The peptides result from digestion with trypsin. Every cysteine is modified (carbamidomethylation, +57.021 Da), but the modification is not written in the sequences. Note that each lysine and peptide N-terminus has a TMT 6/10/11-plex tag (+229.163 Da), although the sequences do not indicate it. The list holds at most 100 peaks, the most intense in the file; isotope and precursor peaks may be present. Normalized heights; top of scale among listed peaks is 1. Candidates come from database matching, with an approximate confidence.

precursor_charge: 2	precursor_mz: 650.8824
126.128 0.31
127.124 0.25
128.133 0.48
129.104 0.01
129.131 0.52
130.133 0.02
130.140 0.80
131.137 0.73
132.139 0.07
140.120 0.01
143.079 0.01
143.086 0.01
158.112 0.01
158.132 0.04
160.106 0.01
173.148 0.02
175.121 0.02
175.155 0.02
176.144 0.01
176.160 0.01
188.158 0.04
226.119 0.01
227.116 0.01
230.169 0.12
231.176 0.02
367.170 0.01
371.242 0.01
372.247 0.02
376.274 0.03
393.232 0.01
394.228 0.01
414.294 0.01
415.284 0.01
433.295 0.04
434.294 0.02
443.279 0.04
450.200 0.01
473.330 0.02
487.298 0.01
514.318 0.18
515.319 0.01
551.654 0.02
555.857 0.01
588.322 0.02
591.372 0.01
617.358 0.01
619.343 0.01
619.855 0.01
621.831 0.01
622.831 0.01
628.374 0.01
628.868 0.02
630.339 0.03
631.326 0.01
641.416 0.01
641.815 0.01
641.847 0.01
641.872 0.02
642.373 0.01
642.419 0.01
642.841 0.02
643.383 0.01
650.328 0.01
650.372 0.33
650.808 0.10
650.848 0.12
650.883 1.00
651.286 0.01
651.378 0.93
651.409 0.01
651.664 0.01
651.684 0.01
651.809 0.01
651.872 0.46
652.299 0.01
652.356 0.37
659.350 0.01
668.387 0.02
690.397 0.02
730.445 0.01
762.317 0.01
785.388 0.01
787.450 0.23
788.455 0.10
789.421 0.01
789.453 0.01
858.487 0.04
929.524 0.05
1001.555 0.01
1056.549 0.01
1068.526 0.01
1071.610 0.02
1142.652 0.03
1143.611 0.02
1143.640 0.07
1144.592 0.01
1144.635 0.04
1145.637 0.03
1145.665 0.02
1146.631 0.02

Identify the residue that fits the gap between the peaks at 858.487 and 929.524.
Subtraction gives 71.037, which matches the residue mass of alanine (A) (71.037).

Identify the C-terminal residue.
Lysine, symbol K.

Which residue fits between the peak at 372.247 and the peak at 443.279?
The interval measures 71.032 and matches alanine (A), residue mass 71.037.

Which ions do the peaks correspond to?
126.128 (tag reporter), 127.124 (tag reporter), 128.133 (tag reporter), 129.131 (tag reporter), 130.133 (tag reporter), 130.140 (tag reporter), 131.137 (tag reporter), 132.139 (tag reporter M+1), 226.119 (internal APG), 230.169 (whole tag), 372.247 (b2), 376.274 (y1), 394.228 (y6^2), 415.284 (a3), 433.295 (y2), 434.294 (y2 M+1), 443.279 (b3), 514.318 (b4), 515.319 (b4 M+1), 641.872 (precursor-H2O^2), 642.373 (precursor-H2O^2 M+1), 650.883 (precursor^2), 668.387 (b6), 690.397 (y5), 787.450 (y6), 788.455 (y6 M+1), 789.453 (y6 M+2), 858.487 (y7), 929.524 (y8)

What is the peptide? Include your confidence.
AAAAPGAEGK [0.99]

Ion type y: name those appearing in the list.
y1, y2, y5, y6, y7 and y8.